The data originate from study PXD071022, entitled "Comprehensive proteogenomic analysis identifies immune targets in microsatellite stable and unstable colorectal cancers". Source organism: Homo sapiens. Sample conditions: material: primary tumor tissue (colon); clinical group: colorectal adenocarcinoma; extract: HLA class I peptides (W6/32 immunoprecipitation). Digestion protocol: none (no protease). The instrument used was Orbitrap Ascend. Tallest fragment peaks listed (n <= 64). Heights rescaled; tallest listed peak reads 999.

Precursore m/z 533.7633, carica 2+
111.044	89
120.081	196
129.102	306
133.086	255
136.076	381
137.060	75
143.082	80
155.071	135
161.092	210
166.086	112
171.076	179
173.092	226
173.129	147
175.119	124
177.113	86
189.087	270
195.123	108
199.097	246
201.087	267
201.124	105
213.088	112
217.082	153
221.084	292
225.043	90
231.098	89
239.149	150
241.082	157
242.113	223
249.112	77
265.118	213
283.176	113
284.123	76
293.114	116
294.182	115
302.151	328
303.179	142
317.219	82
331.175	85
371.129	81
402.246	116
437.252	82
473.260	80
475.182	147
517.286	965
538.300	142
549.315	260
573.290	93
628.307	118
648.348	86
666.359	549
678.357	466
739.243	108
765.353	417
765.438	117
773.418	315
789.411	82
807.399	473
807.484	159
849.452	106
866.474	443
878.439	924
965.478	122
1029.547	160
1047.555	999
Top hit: TSAEEFVQR 99%
Modified residues: none | Elemental formula: C45H71N13O17 | Error: +2.8 ppm | Explained intensity: 27% | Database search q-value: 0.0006 | Protein's organism: Homo sapiens
Labelled peaks: y7 878.439 | y6 807.399 | y5 678.357 | b2 189.087 | y4 549.315 | b3-H2O 242.113 | a2 161.092 | imm(F) 120.081 | b2-H2O 171.076 | y2 303.179 | y1 175.119 | y8 965.478 | y3 402.246
Probably mixed in: AETVQTVRY/2 at m/z 533.78, with b2 201.087 | y3 437.252 | y4 538.300 | y5 666.359 | y7 866.474